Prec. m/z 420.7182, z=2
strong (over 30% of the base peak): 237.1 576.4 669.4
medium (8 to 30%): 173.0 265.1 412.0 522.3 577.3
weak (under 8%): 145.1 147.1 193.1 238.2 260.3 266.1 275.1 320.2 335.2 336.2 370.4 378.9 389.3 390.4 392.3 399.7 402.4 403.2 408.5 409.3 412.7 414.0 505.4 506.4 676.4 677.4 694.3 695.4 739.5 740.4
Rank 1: TYANMIK
Probability: 99%
Formula: C37H61N9O11S; Precursor error: +0.9 ppm; Intensity explained: 63%; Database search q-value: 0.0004; Stretches of unproven order: N4-I6
Fragment assignments:
- y1, 147.1
- a2, 237.1
- b2, 265.1
- b3, 336.2
- y6++, 370.4
- precursor-H2O++, 412.0
- y4, 505.4
- y4 13C, 506.4
- y5, 576.4
- y5 13C, 577.3
- b6, 694.3
- y6, 739.5

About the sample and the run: Species of origin: Clostridioides difficile 050-P50-2011. The sample: material: cells (cytoplasmic proteome); genotype: wild type; treatment: high iron; dose: 15 µM iron; time: exponential growth phase; medium: Clostridium difficile minimal medium (CDMM). Proteolysis: trypsin. The instrument was LTQ Orbitrap Elite, and the fragmentation method was CID. Expect fragment mass errors of up to 0.5 m/z.